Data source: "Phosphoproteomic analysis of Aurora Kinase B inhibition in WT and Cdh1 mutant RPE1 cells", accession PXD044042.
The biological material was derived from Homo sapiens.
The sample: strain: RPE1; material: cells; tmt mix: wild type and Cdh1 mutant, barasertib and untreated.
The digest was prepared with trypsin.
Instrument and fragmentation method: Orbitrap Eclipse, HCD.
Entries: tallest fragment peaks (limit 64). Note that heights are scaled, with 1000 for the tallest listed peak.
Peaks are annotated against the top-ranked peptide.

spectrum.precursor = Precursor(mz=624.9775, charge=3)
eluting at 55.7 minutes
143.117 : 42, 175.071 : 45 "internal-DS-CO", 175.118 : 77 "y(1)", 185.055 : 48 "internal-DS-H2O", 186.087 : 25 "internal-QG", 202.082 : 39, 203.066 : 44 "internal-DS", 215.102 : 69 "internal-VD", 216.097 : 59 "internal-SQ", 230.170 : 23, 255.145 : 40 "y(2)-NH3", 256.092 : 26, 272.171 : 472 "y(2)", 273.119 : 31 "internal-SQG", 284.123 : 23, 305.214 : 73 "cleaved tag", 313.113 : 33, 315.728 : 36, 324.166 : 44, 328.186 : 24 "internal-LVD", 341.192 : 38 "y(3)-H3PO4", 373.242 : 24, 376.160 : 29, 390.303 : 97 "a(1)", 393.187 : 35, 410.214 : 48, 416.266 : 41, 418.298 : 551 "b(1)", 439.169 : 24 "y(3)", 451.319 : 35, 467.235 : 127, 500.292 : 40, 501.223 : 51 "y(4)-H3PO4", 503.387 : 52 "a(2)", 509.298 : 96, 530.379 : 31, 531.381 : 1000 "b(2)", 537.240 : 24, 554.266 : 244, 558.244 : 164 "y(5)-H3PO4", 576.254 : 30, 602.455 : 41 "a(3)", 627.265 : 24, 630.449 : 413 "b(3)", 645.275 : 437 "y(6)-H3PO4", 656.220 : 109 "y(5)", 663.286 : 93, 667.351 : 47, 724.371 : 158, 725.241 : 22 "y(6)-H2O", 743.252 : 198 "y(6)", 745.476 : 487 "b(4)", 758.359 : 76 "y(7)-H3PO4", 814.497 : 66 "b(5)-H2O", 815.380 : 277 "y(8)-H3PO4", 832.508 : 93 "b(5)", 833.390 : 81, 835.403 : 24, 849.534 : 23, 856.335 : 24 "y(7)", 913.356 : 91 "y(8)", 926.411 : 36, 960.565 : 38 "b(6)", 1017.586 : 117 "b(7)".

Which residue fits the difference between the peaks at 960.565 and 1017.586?
The gap comes to 57.021. The residue that fits is glycine (G), residue mass 57.021.

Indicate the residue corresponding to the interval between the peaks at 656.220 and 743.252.
The peaks are 87.032 apart, matching serine (S) with residue mass 87.032.

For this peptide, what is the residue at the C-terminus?
Arginine, R.

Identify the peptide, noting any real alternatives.
(+304.21)-LLVDSQGLSGC(+57.02)S(+79.97)PR
Confidence: 99%
Other contenders: -

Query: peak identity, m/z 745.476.
m/z 745.476 is identified as b(4), representing the first 4 residues (LLVD), charge 1+.

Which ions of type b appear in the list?
b1, b2, b3, b4, b5, b6 and b7.

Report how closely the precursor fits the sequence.
The expected m/z is 624.9785, making the error -1.6 ppm.